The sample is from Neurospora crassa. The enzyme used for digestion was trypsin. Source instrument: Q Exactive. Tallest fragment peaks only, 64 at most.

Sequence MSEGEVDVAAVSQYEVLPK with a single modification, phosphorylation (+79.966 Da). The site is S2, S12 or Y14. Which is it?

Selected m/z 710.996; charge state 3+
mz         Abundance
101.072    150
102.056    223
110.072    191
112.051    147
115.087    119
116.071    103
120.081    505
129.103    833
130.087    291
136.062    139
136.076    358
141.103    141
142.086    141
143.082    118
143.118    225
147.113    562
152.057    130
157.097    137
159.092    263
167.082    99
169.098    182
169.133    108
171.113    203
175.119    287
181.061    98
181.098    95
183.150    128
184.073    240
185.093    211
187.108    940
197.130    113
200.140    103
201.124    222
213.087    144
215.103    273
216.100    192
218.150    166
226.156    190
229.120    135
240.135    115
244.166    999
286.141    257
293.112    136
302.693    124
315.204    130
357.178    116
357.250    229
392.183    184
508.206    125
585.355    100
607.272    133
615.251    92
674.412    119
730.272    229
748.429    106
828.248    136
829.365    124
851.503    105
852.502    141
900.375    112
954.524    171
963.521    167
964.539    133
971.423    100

S2 carries the modification: MS(+79.97)EGEVDVAAVSQYEVLPK. Looking at b7 at 828.248 and y8 at 963.521, the match is with S2, not with S12. Compatible with y6 at 748.429, b7 at 828.248 and y8 at 963.521: S2. Not compatible: Y14.

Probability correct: 0.99
What each peak is: 147.113: y1, 244.166: y2, 357.250: y3, 585.355: y5, 748.429: y6, 963.521: y8, 828.248: b7, 129.103: y1-H2O, 130.087: y1-NH3, 226.156: y2-H2O, 615.251: b6-H3PO4, 730.272: b7-H3PO4, 900.375: b9-H3PO4, 971.423: b10-H3PO4, 286.141: int GEV, 357.178: int DVAA, 392.183: int YEV, 508.206: int SQYE, 101.072: Imm-Q, 102.056: Imm-E, 136.076: Imm-Y